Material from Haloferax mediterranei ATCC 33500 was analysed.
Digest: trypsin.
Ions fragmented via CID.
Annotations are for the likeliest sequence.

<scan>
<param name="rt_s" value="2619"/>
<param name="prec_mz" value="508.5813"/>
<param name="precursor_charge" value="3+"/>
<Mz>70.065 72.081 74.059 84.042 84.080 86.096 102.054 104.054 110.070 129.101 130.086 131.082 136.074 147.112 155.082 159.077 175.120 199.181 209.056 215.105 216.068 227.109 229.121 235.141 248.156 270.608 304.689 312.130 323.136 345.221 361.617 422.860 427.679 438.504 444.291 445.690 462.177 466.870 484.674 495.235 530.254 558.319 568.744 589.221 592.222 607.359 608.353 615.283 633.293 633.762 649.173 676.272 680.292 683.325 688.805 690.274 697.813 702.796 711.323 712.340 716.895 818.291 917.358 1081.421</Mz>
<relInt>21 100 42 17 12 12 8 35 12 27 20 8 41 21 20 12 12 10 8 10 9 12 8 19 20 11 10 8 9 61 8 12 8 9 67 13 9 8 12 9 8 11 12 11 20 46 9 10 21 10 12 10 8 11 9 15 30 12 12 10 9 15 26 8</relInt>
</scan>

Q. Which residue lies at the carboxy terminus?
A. Arginine, i.e. R.

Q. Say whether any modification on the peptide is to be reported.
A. Yes. To be listed: deamidation on N4.

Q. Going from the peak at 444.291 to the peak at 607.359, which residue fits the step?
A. Here the gap is 163.068, a match for tyrosine (Y) with its residue mass of 163.063.

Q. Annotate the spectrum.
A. 175.120 = y1; 345.221 = y3; 444.291 = y4; 607.359 = y5; 683.325 = y11^2+; 159.077 = b2; 270.608 = b5^2+; 818.291 = b7; 917.358 = b8; 74.059 = a1; 131.082 = a2; 215.105 = internal DV; 72.081 = imm V; 102.054 = imm E; 110.070 = imm H; 136.074 = imm Y

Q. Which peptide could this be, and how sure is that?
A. TGEN(+0.98)HYDVYVVAR
Chance of being right: 0.85
Alternative assignments: something unlisted, probability 0.15

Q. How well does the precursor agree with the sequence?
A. Against the calculated m/z of 508.5757, the error is +11.0 ppm.

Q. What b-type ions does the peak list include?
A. b2, b5, b7 and b8.

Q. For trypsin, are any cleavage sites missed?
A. None.

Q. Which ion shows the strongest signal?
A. Assignment for m/z 72.081: imm V, i.e. the immonium ion of valine.